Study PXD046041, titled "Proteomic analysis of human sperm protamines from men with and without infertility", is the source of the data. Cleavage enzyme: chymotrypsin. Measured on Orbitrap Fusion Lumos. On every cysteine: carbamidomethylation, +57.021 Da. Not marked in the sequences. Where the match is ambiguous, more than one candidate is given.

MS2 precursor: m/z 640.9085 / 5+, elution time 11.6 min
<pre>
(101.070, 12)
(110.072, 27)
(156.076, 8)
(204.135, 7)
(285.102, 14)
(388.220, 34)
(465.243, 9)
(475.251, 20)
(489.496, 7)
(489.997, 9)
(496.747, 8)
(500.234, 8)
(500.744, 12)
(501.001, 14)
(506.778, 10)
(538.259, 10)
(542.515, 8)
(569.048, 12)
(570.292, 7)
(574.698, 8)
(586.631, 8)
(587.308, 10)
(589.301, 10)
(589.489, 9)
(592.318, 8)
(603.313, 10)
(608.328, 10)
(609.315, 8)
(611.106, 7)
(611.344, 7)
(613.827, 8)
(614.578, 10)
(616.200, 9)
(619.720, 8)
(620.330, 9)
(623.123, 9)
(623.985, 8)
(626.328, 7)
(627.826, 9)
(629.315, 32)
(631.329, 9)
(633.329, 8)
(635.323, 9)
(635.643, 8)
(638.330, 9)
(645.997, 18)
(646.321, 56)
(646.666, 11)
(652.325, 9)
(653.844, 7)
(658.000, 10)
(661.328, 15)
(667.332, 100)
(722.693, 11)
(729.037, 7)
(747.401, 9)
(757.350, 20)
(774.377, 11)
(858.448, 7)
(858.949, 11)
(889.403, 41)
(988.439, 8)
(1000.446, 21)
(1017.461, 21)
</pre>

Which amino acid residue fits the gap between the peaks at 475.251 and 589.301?
That is a gap of 114.050, so it matches asparagine (N) (residue mass 114.043).

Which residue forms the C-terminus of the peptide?
That is lysine (K).

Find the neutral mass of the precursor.
3199.506 Da, i.e. (m/z − 1.00728) × 5.

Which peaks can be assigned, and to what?
y2 +GK = 204.135, y4 +PS = 388.220, y5 +S = 475.251, y6 +N = 589.301, y7 +G = 646.321, y8 +Q = 774.377, y9 +D = 889.403, y10 +Q = 1017.461, b2 +HM(+15.99) = 285.102, b6 = 747.401, b8^2+ +HK = 506.778, b11^2+ +GGQ = 627.826, b16^3+ = 586.631, b17^3+ +Q = 629.315, b18^3+ +N = 667.332, y8-17 = 757.350, y10-17 = 1000.446, y10-18^2+ = 500.234, Imm-Q = 101.070, Imm-H = 110.072

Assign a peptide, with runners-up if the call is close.
HM(+15.99)IVIHHKGGQAHHGTQNPSQDQGNSPSGK
Confidence: secure, 98%
Could also be: none

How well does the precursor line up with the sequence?
Referenced to the computed m/z of 640.9088, the error is -0.5 ppm.